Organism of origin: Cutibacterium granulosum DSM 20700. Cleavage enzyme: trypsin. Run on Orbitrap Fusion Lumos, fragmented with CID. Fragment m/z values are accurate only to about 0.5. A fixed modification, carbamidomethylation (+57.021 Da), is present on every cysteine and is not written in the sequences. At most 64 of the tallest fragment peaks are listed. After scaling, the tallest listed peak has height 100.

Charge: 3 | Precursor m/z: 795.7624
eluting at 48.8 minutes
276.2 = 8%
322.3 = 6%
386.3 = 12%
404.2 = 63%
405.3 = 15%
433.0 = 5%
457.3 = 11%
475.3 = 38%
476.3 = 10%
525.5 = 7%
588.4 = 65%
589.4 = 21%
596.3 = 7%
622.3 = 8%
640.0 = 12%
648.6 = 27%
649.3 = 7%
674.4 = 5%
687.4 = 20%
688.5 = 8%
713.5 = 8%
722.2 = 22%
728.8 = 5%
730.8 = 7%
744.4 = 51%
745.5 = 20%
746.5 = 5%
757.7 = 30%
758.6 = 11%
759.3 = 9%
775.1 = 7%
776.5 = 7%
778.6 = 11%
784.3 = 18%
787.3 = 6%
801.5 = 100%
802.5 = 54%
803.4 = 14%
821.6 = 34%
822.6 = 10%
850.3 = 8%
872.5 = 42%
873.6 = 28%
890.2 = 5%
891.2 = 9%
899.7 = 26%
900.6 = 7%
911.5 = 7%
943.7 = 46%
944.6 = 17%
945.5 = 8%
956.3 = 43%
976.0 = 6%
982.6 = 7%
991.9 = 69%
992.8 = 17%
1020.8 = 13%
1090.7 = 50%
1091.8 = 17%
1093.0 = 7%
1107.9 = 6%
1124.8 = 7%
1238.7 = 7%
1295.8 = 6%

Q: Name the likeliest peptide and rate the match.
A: AIHDGKPVYTNVFAAGGVIAGATR, 0.99

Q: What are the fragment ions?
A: 801.5 [y9], 991.9 [b20^2], 588.4 [y6], 404.2 [y4], 802.5 [y9 iso1], 744.4 [y8], 1090.7 [y12], 943.7 [y11], 956.3 [b19^2], 872.5 [y10], 475.3 [y5], 821.6 [b16^2], 757.7 [b14^2], 873.6 [y10 iso1], 648.6 [b12^2], 899.7 [b18^2], 722.2 [b13^2], 589.4 [y6 iso1], 745.5 [y8 iso1], 687.4 [y7], 1091.8 [y12 iso1], 944.6 [y11 iso1], 405.3 [y4 iso1], 386.3 [y4-18], 457.3 [y5-18], 622.3 [b6], 276.2 [y2], 688.5 [y7 iso1], 982.6 [b20-18^2], 322.3 [b3], 1295.8 [b12]

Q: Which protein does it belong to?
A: Glycerol-3-phosphate dehydrogenase (H641_02763, U1FD97), residues 389 to 412; the same sequence is also encoded elsewhere (other genes: 1).

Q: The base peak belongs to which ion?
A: Peak at m/z 801.5, assigned y9: the last 9 residues (GGVIAGATR), charge 1+.